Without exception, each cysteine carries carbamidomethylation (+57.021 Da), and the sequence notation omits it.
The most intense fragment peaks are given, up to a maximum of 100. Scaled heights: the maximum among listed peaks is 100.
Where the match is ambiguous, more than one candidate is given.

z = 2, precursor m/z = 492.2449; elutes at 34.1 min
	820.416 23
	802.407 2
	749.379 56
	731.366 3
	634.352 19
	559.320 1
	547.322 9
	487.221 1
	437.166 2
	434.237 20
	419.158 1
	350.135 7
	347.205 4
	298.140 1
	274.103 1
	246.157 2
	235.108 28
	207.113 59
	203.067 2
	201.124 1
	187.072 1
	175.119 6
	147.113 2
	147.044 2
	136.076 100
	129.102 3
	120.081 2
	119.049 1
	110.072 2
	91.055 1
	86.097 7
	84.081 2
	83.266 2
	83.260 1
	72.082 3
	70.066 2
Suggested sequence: YADSLSTAR, 99%
Mods: none; Molecular formula: C41H66N12O16; Calculated monoisotopic mass: 982.4720 Da; Error: +3.3 ppm; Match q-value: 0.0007; Organism: Pristionchus pacificus; Measured neutral mass: 982.475 Da
Fragment ions:
imm. L/I	86.10
imm. Y	136.08
y1	175.12
internal AD	187.07
internal SL	201.12
internal DS	203.07
a2	207.11
b2	235.11
y2	246.16
internal ADS	274.10
y3	347.21
b3	350.14
b4-H2O	419.16
y4	434.24
b4	437.17
y5	547.32
y6	634.35
y7-H2O	731.37
y7	749.38
y8-H2O	802.41
y8	820.42

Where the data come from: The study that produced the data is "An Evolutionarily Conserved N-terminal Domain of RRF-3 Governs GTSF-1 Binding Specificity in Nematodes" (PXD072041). Species listed for the study: Caenorhabditis briggsae and Pristionchus pacificus. Sample conditions: material: whole animals (gravid adults); genotype: wild type; treatment: IgG control (rabbit IgG); time: adult; extract: immunoprecipitation. For digestion, trypsin was used. Measured on Q Exactive Plus (HCD).